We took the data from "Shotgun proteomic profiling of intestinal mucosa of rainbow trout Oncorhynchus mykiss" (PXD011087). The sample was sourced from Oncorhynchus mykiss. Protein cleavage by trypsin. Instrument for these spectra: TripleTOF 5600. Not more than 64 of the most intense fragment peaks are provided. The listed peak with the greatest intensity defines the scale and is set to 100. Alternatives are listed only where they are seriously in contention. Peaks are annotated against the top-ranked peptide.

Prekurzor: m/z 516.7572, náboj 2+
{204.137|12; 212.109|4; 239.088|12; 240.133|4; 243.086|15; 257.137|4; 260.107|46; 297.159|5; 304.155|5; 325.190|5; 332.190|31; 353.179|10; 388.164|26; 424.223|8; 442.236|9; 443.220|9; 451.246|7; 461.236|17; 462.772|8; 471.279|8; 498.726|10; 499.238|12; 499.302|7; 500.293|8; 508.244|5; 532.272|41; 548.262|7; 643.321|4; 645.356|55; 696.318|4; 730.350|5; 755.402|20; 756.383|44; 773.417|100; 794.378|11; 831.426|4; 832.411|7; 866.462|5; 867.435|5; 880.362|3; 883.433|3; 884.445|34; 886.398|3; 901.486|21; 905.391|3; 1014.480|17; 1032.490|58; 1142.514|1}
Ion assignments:
- 260.107: b2+
- 332.190: y3+
- 388.164: b3+
- 442.236: y8-H2O++
- 443.220: y4-H2O+
- 451.246: y8++
- 461.236: y4+
- 508.244: p-NH3++
- 532.272: y5+
- 645.356: y6+
- 755.402: y7-H2O+
- 756.383: y7-NH3+
- 773.417: y7+
- 884.445: y8-NH3+
- 886.398: b8+
- 901.486: y8+
Sequence: MQQLAEGQK (90%)
Modified residues: none | Elemental formula: C42H73N13O15S | Calculated monoisotopic mass: 1031.5070 Da | Precursor error: -6.9 ppm | Matched intensity: 63% | Bonds covered: 7 of 8 | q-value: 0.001 | Neutral mass: 1031.500 Da | Residues whose order the peaks leave open: G7-Q8